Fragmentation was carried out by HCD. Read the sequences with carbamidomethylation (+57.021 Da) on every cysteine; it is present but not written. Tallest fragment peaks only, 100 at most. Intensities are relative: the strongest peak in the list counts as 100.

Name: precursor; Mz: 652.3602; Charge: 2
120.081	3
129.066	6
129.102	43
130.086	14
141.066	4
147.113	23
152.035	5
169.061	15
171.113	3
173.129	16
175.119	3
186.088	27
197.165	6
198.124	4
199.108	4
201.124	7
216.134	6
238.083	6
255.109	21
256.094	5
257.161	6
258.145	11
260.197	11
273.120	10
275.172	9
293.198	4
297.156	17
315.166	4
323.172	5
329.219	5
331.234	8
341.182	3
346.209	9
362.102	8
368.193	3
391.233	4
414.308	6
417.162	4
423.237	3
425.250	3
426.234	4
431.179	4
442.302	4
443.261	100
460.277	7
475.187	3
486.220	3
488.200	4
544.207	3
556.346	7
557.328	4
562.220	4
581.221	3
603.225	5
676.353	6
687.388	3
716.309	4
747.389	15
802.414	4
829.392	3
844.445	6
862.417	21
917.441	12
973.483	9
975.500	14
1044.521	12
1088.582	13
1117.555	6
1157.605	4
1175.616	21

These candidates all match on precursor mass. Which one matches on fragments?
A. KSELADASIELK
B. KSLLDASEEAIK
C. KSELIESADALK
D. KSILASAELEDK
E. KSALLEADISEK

B
Number of matched b and y ions: 7 for A, 18 for B, 9 for C, 9 for D and 5 for E.

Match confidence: almost certain, 99%
Annotated peaks:
y1-H2O: 129.102
y1-NH3: 130.086
y1: 147.113
b2-H2O: 198.124
b2-NH3: 199.108
b2: 216.134
y2: 260.197
b3: 329.219
y3: 331.234
a4: 414.308
internal ASEE: 417.162
b4: 442.302
y4: 460.277
b5: 557.328
y6: 676.353
y7: 747.389
b8: 844.445
y8: 862.417
b9: 973.483
y9: 975.500
b10: 1044.521
y10: 1088.582
b11: 1157.605
y11: 1175.616